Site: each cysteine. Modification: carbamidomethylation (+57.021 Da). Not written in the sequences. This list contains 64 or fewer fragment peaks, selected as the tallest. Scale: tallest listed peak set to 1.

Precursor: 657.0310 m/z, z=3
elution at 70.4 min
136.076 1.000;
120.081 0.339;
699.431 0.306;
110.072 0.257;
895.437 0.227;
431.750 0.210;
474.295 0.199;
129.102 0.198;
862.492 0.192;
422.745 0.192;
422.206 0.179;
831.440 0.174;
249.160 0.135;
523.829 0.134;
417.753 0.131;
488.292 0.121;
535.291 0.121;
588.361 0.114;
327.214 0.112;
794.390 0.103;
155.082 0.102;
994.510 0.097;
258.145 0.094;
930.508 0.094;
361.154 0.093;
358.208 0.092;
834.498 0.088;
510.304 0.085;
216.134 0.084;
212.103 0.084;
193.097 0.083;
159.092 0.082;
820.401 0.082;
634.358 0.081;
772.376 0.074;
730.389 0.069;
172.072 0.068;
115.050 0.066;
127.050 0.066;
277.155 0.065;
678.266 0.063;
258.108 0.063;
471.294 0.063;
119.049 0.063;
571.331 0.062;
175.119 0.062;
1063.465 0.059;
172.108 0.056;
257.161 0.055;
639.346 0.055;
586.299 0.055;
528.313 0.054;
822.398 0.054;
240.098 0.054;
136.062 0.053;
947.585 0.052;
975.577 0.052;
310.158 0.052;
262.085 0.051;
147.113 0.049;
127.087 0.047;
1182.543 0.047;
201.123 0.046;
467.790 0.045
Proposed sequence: LGRPFKYIVTCVIM[+15.9949]QK (0.99)
Theoretical neutral mass: 1968.0689 Da | Bonds covered: 11 of 15 | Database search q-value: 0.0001 | Precursor neutral mass: 1968.071 Da
Labelled peaks:
136.076 1.000 imm(Y);
120.081 0.339 imm(F);
699.431 0.306 b6+;
110.072 0.257 ?;
895.437 0.227 y7+;
431.750 0.210 b7++;
474.295 0.199 ?;
129.102 0.198 y1-H2O+;
862.492 0.192 b7+;
422.745 0.192 b7-H2O++;
422.206 0.179 y3+;
831.440 0.174 y7-CH4SO+;
249.160 0.135 int(YI-CO);
523.829 0.134 ?;
417.753 0.131 ?;
488.292 0.121 b8++;
535.291 0.121 y4+;
588.361 0.114 ?;
327.214 0.112 b3+;
794.390 0.103 y6+;
155.082 0.102 ?;
994.510 0.097 y8+;
258.145 0.094 y2-NH3+;
930.508 0.094 y8-CH4SO+;
361.154 0.093 int(VTC);
358.208 0.092 y3-CH4SO+;
834.498 0.088 a7+;
510.304 0.085 ?;
216.134 0.084 ?;
212.103 0.084 ?;
193.097 0.083 ?;
159.092 0.082 ?;
820.401 0.082 ?;
634.358 0.081 y5+;
772.376 0.074 ?;
730.389 0.069 y6-CH4SO+;
172.072 0.068 ?;
115.050 0.066 ?;
127.050 0.066 ?;
277.155 0.065 int(YI);
678.266 0.063 ?;
258.108 0.063 ?;
471.294 0.063 y4-CH4SO+;
119.049 0.063 ?;
571.331 0.062 b5+;
175.119 0.062 ?;
1063.465 0.059 ?;
172.108 0.056 ?;
257.161 0.055 y2-H2O+;
639.346 0.055 ?;
586.299 0.055 ?;
528.313 0.054 ?;
822.398 0.054 ?;
240.098 0.054 ?;
136.062 0.053 ?;
947.585 0.052 a8+;
975.577 0.052 b8+;
310.158 0.052 ?;
262.085 0.051 int(TC);
147.113 0.049 y1+;
127.087 0.047 ?;
1182.543 0.047 ?;
201.123 0.046 int(VT);
467.790 0.045 ?

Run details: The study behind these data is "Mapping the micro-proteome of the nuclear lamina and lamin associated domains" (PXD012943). Material from Mus musculus was analysed. Proximity labelling (BioID with BioSITe peptide enrichment) in mouse fibroblasts maps proteins at the nuclear lamina and lamin-associated domains (LADs). Cells expressing BirA-m6A-tracer with DD-Dam-LMNB1 were grown with or without shield-1 ligand, and compared with LAP2β-BioID and BirA-m6A-tracer-only controls. The enzyme used for digestion was trypsin. Measured on LTQ Orbitrap (HCD).